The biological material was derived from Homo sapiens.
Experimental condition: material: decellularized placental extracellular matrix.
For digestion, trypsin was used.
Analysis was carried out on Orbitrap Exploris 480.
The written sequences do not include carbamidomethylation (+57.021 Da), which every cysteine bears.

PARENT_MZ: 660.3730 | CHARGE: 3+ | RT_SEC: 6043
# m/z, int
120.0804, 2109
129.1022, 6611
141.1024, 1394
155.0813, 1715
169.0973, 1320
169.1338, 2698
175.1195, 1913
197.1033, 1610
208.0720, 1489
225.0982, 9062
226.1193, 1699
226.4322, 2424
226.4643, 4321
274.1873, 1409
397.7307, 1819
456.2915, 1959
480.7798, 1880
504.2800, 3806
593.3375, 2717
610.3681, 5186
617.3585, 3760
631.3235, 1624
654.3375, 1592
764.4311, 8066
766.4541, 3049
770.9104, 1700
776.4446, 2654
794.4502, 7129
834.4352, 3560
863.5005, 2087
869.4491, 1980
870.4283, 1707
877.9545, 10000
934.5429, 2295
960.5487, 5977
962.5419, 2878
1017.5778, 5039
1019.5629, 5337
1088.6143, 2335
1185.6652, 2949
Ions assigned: y6+ at 764.43; b8+ at 794.45; y8+ at 960.55; b11+ at 1019.56; b6+ at 610.37; y9+ at 1017.58; y4+ at 504.28; y5+ at 617.36; a8+ at 766.45; y11+ at 1185.67; b10+ at 962.54; y11++ at 593.34; b8-H2O+ at 776.44; y10+ at 1088.61; a10+ at 934.54; immonium F at 120.08; y7+ at 863.50; b4+ at 456.29; y1+ at 175.12; y8++ at 480.78; b8++ at 397.73; PG internal at 155.08; PAG internal at 226.12; y2+ at 274.19; PA-CO internal at 141.10; PA internal at 169.10
Proposed sequence: LRVSPGPSPAGPVFLTEVR
Estimated probability: 0.99
Calculated mass: 1978.1000 Da
Mass error: -1.4 ppm
Protein: Laminin subunit gamma-3 (LAMC3, Q9Y6N6)
Protein's organism: Homo sapiens